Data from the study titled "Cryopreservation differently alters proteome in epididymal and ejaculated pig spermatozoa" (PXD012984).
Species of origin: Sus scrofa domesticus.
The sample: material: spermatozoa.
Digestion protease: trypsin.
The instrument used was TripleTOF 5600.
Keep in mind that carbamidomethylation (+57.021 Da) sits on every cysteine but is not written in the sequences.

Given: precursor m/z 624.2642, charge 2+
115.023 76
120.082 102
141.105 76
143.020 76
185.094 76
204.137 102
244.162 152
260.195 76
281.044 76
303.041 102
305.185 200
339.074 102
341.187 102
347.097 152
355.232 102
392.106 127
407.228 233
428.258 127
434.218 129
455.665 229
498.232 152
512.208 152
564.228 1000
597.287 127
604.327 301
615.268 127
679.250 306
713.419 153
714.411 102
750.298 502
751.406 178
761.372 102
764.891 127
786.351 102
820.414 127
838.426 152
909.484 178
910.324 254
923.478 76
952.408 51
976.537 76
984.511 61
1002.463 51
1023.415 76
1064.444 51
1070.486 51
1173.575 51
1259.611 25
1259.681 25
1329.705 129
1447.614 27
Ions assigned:
- y4, 564.228
- y5 +D, 679.250
- y6 +A, 750.298
- y7 +C, 910.324
- y7^2+, 455.665
- y8 +L, 1023.415
- y8^2+, 512.208
- b4, 498.232
- precursor-H2O^2+, 615.268
Best candidate: [Gln->pyro-Glu]-QLLCADPCCK (prob. 99%)
Theoretical neutral mass: 1246.5145 Da
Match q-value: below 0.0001
Taxon: Sus scrofa
Observed mass: 1246.514 Da
Order not fixed by the main ion series: Q1-L2, P7-K10